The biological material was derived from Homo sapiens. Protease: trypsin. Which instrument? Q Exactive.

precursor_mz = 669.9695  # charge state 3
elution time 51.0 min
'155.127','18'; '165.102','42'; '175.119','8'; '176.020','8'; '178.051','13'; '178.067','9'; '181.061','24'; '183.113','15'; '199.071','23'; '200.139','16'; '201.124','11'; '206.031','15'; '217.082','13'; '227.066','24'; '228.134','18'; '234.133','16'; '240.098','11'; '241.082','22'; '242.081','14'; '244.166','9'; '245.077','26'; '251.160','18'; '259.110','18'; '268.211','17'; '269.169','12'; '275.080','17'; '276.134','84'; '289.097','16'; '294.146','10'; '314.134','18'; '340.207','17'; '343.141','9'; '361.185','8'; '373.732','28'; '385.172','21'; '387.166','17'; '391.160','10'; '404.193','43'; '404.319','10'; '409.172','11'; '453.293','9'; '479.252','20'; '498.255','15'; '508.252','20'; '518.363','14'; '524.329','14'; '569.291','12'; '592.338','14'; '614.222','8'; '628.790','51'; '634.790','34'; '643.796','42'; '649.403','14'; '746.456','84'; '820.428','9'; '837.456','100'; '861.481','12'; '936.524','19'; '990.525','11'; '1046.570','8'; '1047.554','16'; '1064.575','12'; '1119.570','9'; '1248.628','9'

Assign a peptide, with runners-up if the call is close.
EDLNC(cam)QEEEDPMNK(+8)LK(+8)
Assignment confidence: 0.99

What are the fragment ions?
y1 (155.127) | a2 (217.082) | b2-H2O (227.066) | b2 (245.077) | y2 (268.211) | internal-PMN (343.141) | y6++ (373.732) | y3 (404.319) | internal-PMNK(+8) (479.252) | y4 (518.363) | internal-PMNK(+8)L (592.338) | b5-H2O (614.222) | y5 (649.403) | y6 (746.456) | y7 (861.481) | y8 (990.525) | y9 (1119.570)

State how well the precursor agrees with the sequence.
The calculated m/z is 669.9705, so the error is -1.5 ppm.

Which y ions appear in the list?
y1, y2, y3, y4, y5, y6, y7, y8 and y9.